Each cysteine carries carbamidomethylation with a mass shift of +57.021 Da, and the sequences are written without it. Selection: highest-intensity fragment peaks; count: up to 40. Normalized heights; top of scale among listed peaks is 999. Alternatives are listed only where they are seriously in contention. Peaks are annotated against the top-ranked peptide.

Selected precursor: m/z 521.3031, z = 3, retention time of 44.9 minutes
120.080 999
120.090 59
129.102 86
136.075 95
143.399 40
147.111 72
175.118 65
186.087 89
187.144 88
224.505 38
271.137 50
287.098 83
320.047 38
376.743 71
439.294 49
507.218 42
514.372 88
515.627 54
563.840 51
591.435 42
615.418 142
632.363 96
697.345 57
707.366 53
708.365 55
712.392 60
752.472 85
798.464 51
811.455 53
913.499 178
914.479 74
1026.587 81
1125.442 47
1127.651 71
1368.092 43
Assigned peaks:
y1	175.12
y4	514.37
y5	615.42
y6	752.47
y6^2	376.74
y9^2	563.84
y10^2	632.36
b2	186.09
b6	697.35
precursor-NH3^3	515.63
imm(F)	120.08
Putative peptide: ANLHNFIHTLIIR
Estimated probability: 0.99
Calculated monoisotopic mass: 1560.8889 Da
Share of listed intensity explained: 54%
Bond coverage: 8 of 12
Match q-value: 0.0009
Protein match: Cohesin subunit scc-3 (scc-3, Q19555)
Location: 199-211
Residues the ladder does not order: A1-N2, N5-F6

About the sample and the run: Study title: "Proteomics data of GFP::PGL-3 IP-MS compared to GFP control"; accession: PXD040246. The sample derives from Caenorhabditis elegans. The digestion used trypsin. Acquired on Orbitrap Exploris 480 with HCD.